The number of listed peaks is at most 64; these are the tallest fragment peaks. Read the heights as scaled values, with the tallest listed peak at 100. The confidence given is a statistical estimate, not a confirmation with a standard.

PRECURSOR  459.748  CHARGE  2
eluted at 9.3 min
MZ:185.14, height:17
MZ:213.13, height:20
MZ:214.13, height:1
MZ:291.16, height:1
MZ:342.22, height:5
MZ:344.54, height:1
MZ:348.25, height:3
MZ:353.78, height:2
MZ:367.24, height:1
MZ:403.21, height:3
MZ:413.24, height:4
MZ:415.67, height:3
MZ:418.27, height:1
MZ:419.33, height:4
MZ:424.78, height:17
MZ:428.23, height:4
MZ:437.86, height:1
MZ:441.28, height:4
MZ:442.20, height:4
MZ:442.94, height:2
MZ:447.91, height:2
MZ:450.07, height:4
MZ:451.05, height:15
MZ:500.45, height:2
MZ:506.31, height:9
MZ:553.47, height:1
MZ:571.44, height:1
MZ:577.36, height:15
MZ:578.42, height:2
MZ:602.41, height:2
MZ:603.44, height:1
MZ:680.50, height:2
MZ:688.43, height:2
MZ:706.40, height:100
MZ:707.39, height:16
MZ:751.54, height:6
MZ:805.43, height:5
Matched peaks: 185.14 (a2) | 213.13 (b2) | 291.16 (y3) | 342.22 (b3) | 348.25 (y4) | 353.78 (y8++) | 403.21 (y9++) | 413.24 (b4) | 419.33 (y5) | 451.05 (precursor-H2O++) | 506.31 (y6) | 577.36 (y7) | 578.42 (y7 13C) | 688.43 (y8-H2O) | 706.40 (y8) | 707.39 (y8 13C) | 805.43 (y9)
Best hit: IVEASAGSGK [confident]
PTMs: none
Elemental formula: C38H67N11O15
Theoretical neutral mass: 917.4818 Da
Matched intensity: 78%
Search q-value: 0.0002
Residues the ladder does not order: S8-K10

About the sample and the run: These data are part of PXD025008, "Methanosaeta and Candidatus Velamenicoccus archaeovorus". The sample: run type: fraction series; organism: Methanosaeta and Candidatus Velamenicoccus archaeovorus (enrichment culture); material: cells; medium: methanogenic medium with limonene as carbon source; extract: 10 000 S pellet (10kS cells); fraction: gel slice 01. Proteolytic enzyme: trypsin. The fragmentation method was CID, and the measurements were made on LTQ Orbitrap Velos. Low-resolution MS/MS; allow 0.5 m/z on fragment masses.